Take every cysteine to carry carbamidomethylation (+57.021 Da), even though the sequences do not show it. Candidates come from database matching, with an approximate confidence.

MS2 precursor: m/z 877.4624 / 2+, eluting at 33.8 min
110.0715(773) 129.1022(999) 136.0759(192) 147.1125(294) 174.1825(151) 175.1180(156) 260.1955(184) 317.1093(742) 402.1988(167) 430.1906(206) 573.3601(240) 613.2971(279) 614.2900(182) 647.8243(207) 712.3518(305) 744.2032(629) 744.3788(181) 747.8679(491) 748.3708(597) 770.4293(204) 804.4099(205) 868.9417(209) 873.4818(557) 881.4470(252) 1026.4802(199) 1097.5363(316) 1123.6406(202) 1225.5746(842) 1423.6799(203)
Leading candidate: KSENTAIHHYLEALK - 99%
Chemical formula: C78H124N22O24 | Mass error: -3.2 ppm | Explained intensity: 61% | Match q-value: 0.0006 | Species: Homo sapiens | Neutral mass: 1752.910 Da | Order not shown by the fragments: K1-I7, H9-Y10
Annotation: 147.1125 [y1], 260.1955 [y2], 573.3601 [y5], 873.4818 [y7], 744.3788 [b7], 881.4470 [b8], 647.8243 [b11(2+)], 1423.6799 [b12], 712.3518 [b12(2+)], 747.8679 [b13(2+)], 804.4099 [b14(2+)], 129.1022 [y1-H2O], 613.2971 [b6-H2O], 868.9417 [prec-NH3(2+)], 110.0715 [imm. H], 136.0759 [imm. Y], 748.3708 [b13(2+) iso1]

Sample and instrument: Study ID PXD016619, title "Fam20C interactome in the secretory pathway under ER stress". Species sampled: Homo sapiens. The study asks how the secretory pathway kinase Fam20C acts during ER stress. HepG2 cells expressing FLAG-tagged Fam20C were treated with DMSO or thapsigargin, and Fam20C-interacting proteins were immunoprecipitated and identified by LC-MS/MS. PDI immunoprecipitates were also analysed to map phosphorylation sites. Recorded for this sample: strain: HepG2; material: cells; genotype: FLAG-tagged Fam20C overexpression; extract: anti-FLAG immunoprecipitation, in-gel digest. The proteins underwent trypsin digestion. The mass spectrometer used was Q Exactive, with HCD as the fragmentation method.